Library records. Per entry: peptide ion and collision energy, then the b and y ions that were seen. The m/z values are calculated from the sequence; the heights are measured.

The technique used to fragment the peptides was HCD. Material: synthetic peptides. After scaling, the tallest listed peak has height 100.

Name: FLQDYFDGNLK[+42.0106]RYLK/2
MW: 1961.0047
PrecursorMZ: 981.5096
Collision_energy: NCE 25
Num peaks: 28
147.113 9 y1
260.197 7 y2
261.160 18 b2
389.218 18 b3
423.260 12 y3
504.245 22 b4
579.361 17 y4
667.309 16 b5
729.891 46 y11^2
749.467 12 y5
770.383 18 b12^2
787.404 17 y12^2
814.377 10 b6
851.433 49 y13^2
851.915 72 b13^2
862.551 3 y6
907.975 11 y14^2
908.457 25 b14^2
929.404 38 b7
976.594 4 y7
1033.615 100 y8
1148.642 26 y9
1295.711 26 y10
1458.774 12 y11
1539.759 8 b12
1573.801 20 y12
1702.822 3 b13
1815.906 4 b14

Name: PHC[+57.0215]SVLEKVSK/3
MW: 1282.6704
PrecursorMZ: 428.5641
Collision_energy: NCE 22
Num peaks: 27
147.113 10 y1
231.158 7 y4^2
234.145 11 y2
235.119 46 b2
241.594 6 b4^2
291.129 11 b5^2
295.679 6 y5^2
333.213 15 y3
347.671 7 b6^2
352.221 29 y6^2
395.150 5 b3
401.755 2 y7^2
412.192 4 b7^2
445.271 5 y8^2
461.308 20 y4
476.239 5 b8^2
482.182 27 b4
525.287 100 y9^2
569.290 13 b10^2
581.250 51 b5
590.351 53 y5
593.816 89 y10^2
694.334 10 b6
703.435 45 y6
802.503 3 y7
823.377 8 b7
889.535 2 y8

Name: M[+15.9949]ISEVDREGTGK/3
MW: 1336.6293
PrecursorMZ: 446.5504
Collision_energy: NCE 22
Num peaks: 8
261.127 8 b2
324.177 2 y6^2
348.159 1 b3
381.691 10 y7^2
431.225 9 y8^2
495.746 6 y9^2
539.262 100 y10^2
595.804 12 y11^2

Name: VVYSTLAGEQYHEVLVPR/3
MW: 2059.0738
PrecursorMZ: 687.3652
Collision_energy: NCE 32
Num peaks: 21
175.119 31 y1
199.144 91 b2
272.172 100 y2
371.240 33 y3
425.251 29 y7^2
484.324 29 y4
506.782 15 y8^2
583.393 61 y5
635.333 18 y10^2
663.844 55 y11^2
699.362 79 y12^2
712.435 62 y6
755.904 46 y13^2
806.428 41 y14^2
849.494 90 y7
849.944 50 y15^2
931.476 44 y16^2
1012.557 56 y8
1140.616 15 y9
1326.680 35 y11
1397.717 29 y12

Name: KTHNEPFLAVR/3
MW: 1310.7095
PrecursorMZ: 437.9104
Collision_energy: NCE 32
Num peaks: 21
175.119 30 y1
229.658 2 y4^2
230.150 2 b2
241.130 6 b4^2
274.187 11 y2
305.651 13 b5^2
345.224 75 y3
351.719 13 y6^2
354.177 25 b6^2
367.209 8 b3
427.711 5 b7^2
458.309 100 y4
481.252 4 b4
541.791 3 y9^2
605.377 51 y5
610.294 15 b5
702.430 49 y6
707.347 2 b6
831.472 2 y7
854.416 7 b7
945.515 4 y8

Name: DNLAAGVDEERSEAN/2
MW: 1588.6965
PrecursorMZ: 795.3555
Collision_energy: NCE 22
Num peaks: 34
133.061 13 y1
204.098 28 y2
230.077 60 b2
333.140 3 y3
343.161 91 b3
414.198 89 b4
420.173 7 y4
485.235 55 b5
542.257 22 b6
553.241 2 y10^2
576.274 14 y5
585.773 1 b11^2
588.760 6 y11^2
629.289 1 b12^2
641.325 26 b7
680.821 22 y13^2
693.810 18 b13^2
705.316 12 y6
729.329 38 b14^2
737.842 1 y14^2
756.352 3 b8
834.359 14 y7
885.395 3 b9
949.386 85 y8
1014.437 3 b10
1048.454 20 y9
1105.476 100 y10
1170.539 7 b11
1176.513 79 y11
1247.550 36 y12
1257.571 3 b12
1360.634 2 y13
1386.613 11 b13
1457.650 3 b14

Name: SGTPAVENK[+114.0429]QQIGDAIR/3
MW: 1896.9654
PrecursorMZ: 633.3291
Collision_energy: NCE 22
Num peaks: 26
145.061 1 b2
175.119 2 y1
246.108 17 b3
288.203 1 y2
359.240 3 y3
386.719 2 y7^2
414.198 3 b5
450.749 2 y8^2
474.267 2 y4
499.749 1 b9^2
513.267 5 b6
531.289 37 y5
563.778 2 b10^2
571.817 3 y9^2
627.807 4 b11^2
628.839 6 y10^2
642.309 1 b7
644.373 19 y6
684.349 7 b12^2
693.360 13 y11^2
742.894 10 y12^2
772.431 12 y7
778.413 14 y13^2
826.939 100 y14^2
877.463 2 y15^2
900.490 3 y8

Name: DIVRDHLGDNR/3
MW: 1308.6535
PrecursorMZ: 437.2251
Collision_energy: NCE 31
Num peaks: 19
175.119 8 y1
229.118 9 b2
287.651 7 y5^2
289.162 94 y2
368.690 34 b6^2
404.189 7 y3
425.233 6 b7^2
453.743 5 b8^2
461.210 100 y4
484.288 4 b4
491.744 10 y8^2
511.257 14 b9^2
541.279 76 y9^2
574.294 34 y5
597.821 4 y10^2
599.315 20 b5
711.353 3 y6
736.374 49 b6
826.380 2 y7

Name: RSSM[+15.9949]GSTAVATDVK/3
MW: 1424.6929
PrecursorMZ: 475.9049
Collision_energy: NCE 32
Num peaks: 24
147.113 19 y1
239.608 17 b4^2
244.140 5 b2
246.181 64 y2
267.150 1 y5^2
268.118 10 b5^2
311.634 6 b6^2
316.684 4 y6^2
331.172 11 b3
361.208 12 y3
362.158 1 b7^2
397.677 2 b8^2
462.256 30 y4
478.208 14 b4
533.293 100 y5
535.229 56 b5
622.261 13 b6
632.361 67 y6
703.398 33 y7
723.309 24 b7
794.346 36 b8
804.446 16 y8
893.415 3 b9
948.500 1 y10

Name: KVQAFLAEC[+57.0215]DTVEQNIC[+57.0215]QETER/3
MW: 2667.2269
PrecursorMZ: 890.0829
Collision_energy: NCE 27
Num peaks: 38
175.119 13 y1
228.171 2 b2
304.162 9 y2
356.229 8 b3
405.209 23 y3
411.674 5 y6^2
427.266 7 b4
444.253 1 b8^2
468.216 2 y7^2
534.252 19 y4
574.335 16 b5
581.782 3 b10^2
589.267 4 y9^2
632.306 21 b11^2
662.310 24 y5
681.840 2 b12^2
687.419 23 b6
746.361 4 b13^2
758.456 23 b7
810.390 3 b14^2
822.341 100 y6
867.412 7 b15^2
887.499 26 b8
923.954 9 b16^2
935.425 35 y7
1047.529 7 b9
1049.468 47 y8
1162.556 11 b10
1177.527 31 y9
1247.565 1 b21^2
1263.604 18 b11
1306.569 48 y10
1362.672 13 b12
1405.638 8 y11
1491.715 11 b13
1506.685 2 y12
1619.773 1 b14
1621.712 2 y13

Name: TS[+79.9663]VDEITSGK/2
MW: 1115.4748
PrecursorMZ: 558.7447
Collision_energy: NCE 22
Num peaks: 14
147.113 10 y1
204.134 10 y2
269.053 28 b2
291.166 23 y3
368.122 4 b3
392.214 49 y4
424.722 4 y8^2
483.149 6 b4
505.298 29 y5
612.191 10 b5
634.341 29 y6
749.368 100 y7
848.436 49 y8
1015.434 9 y9

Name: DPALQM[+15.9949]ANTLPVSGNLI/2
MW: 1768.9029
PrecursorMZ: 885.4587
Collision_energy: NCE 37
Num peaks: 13
132.102 5 y1
213.087 34 b2
245.186 28 y2
284.124 100 b3
397.208 42 b4
503.282 5 y5
525.267 43 b5
672.302 34 b6
699.404 44 y7
743.339 36 b7
857.382 13 b8
958.430 33 b9
1071.514 34 b10

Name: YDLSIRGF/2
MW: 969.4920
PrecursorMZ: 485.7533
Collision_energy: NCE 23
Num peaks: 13
166.086 5 y1
223.108 4 y2
279.098 77 b2
346.708 11 y6^2
379.209 10 y3
392.182 13 b3
479.214 5 b4
492.293 27 y4
579.325 76 y5
692.409 100 y6
748.399 4 b6
805.420 2 b7
807.436 38 y7

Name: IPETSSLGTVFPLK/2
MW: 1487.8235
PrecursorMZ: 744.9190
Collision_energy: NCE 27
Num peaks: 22
147.113 4 y1
211.144 8 b2
260.197 1 y2
340.187 6 b3
357.250 20 y3
441.234 3 b4
504.318 9 y4
528.266 2 b5
603.386 2 y5
615.298 4 b6
688.377 100 y13^2
704.434 3 y6
728.383 2 b7
761.456 15 y7
874.540 6 y8
961.572 7 y9
985.520 2 b10
1048.604 10 y10
1132.589 3 b11
1149.651 15 y11
1278.694 12 y12
1375.747 4 y13